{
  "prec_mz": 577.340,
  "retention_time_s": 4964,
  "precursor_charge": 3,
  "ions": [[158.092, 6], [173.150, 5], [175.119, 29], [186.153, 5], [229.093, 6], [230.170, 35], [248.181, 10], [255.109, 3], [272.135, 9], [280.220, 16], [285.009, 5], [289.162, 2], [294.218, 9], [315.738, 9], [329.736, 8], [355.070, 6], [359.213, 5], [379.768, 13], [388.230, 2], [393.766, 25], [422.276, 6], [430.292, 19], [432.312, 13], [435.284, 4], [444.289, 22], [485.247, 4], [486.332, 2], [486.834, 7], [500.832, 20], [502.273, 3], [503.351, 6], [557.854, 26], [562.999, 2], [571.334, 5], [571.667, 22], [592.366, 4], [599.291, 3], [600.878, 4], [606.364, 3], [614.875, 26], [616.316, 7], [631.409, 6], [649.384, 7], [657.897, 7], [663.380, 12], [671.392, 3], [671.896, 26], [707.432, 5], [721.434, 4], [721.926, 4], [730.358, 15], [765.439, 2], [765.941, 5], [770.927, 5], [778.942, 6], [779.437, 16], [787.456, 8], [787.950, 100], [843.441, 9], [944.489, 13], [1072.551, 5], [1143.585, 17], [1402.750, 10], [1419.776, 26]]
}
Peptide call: (tmt)-K(tmt)AQTLNNNVNR
Est. probability: 99%
Also possible: n/a
PTMs: a TMT 6/10/11-plex tag on the N-terminus and a TMT 6/10/11-plex tag on K1; Bond coverage: 10 of 10; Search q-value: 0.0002; Protein's organism: Homo sapiens; Precursor neutral mass: 1728.998 Da
Annotated peaks:
| m/z | ion |
|---|---|
| 158.092 | y1-NH3 |
| 175.119 | y1 |
| 229.093 | internal-NN |
| 230.170 | cleaved tag |
| 272.135 | y2-NH3 |
| 289.162 | y2 |
| 294.218 | b1++ |
| 329.736 | b2++ |
| 388.230 | y3 |
| 393.766 | b3++ |
| 435.284 | b4-H2O++ |
| 444.289 | b4++ |
| 485.247 | y4-NH3 |
| 500.832 | b5++ |
| 502.273 | y4 |
| 557.854 | b6++ |
| 571.334 | prec-H2O+++ |
| 571.667 | prec-NH3+++ |
| 599.291 | y5-NH3 |
| 606.364 | b7-NH3++ |
| 614.875 | b7++ |
| 616.316 | y5 |
| 663.380 | b8-NH3++ |
| 671.896 | b8++ |
| 721.434 | b9++ |
| 730.358 | y6 |
| 843.441 | y7 |
| 944.489 | y8 |
| 1072.551 | y9 |
| 1143.585 | y10 |

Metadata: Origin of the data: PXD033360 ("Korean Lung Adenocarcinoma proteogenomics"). The sample is from Homo sapiens. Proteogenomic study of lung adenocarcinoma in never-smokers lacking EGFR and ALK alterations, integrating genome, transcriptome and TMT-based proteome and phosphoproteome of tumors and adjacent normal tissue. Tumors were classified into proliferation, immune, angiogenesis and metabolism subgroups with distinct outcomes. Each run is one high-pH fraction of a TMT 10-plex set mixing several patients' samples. Conditions of this sample: material: lung tissue; clinical group: never-smoker lung adenocarcinoma without EGFR or ALK alteration; extract: tryptic peptides, high-pH reversed-phase fraction, global proteome; fraction: 13. Digestion of the proteins employed trypsin. Acquisition: HCD on Q Exactive.